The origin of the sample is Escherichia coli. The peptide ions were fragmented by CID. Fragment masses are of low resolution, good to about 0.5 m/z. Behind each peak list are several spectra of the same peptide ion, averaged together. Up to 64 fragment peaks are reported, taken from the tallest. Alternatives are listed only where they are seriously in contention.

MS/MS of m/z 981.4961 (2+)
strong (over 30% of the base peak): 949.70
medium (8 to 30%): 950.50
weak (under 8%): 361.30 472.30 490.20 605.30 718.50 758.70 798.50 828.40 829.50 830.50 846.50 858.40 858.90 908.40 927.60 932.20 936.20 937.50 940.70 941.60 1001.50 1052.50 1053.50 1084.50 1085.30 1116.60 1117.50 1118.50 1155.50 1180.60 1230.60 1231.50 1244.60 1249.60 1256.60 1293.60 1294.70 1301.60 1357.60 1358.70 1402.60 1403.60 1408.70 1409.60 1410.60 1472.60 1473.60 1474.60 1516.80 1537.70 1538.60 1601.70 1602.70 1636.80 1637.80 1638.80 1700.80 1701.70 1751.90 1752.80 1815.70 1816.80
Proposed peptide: M[+15.9949]VAELTALRDQIDEVDK (0.90)
Modified residues: oxidation on M1 | Chemical formula: C82H140N22O31S | Intensity explained: 15% | Bond coverage: 8 of 16 | Source protein: T-protein (tyrA, P07023) | Position in protein: 1-17 | Order not fixed by the main ion series: M1-V2, A3-L8, E14-V15, D16-K17
Labelled peaks:
490.20,y4
605.30,y5
846.50,y7
1117.50,y9
858.40,y15++
1001.50,b9
1116.60,b10
1244.60,b11
1472.60,b13
1700.80,b15
829.50,y7-NH3
830.50,y7-NH3 M+1
1118.50,y9 M+1
1473.60,b13 M+1
1701.70,b15 M+1